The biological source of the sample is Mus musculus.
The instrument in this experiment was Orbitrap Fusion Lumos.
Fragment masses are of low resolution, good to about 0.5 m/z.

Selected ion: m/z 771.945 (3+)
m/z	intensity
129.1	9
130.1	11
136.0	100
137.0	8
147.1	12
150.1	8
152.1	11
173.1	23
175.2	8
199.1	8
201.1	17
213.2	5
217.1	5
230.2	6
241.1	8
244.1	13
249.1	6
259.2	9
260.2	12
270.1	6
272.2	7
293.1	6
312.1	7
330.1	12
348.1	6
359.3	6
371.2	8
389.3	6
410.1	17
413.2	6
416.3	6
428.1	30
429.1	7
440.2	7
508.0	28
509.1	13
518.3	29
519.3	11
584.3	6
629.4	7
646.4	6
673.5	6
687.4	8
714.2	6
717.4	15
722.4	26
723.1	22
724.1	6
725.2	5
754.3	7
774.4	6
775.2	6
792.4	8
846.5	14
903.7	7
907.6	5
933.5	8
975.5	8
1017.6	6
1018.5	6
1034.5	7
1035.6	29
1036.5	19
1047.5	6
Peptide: AES(+79.97)SDSGAES(+79.97)EEEEAQEELK
ID confidence: long shot
Competing matches: AESSDS(+79.97)GAES(+79.97)EEEEAQEELK [long shot]; AESS(+79.97)DSGAES(+79.97)EEEEAQEELK [long shot]; AES(+79.97)SDS(+79.97)GAESEEEEAQEELK [long shot]
Localization is not certain.
Protein match: Acyl-CoA-binding domain-containing protein 5 (Acbd5, Q5XG73)
Protein positions: 182-201
Observed mass: 2312.813 Da
Explained peaks (best match):
- 129.1: y1-H2O
- 130.1: y1-NH3
- 136.0: b3-H3PO4^2
- 147.1: y1
- 173.1: a2
- 201.1: b2
- 260.2: y2
- 270.1: b3-H3PO4
- 359.3: y6^2
- 371.2: y3-H2O
- 389.3: y3
- 518.3: y4
- 519.3: y4+i
- 629.4: y5-NH3
- 646.4: y5
- 687.4: b8-H3PO4
- 714.2: b7
- 717.4: y6
- 846.5: y7
- 975.5: y8
- 1035.6: b19-H3PO4^2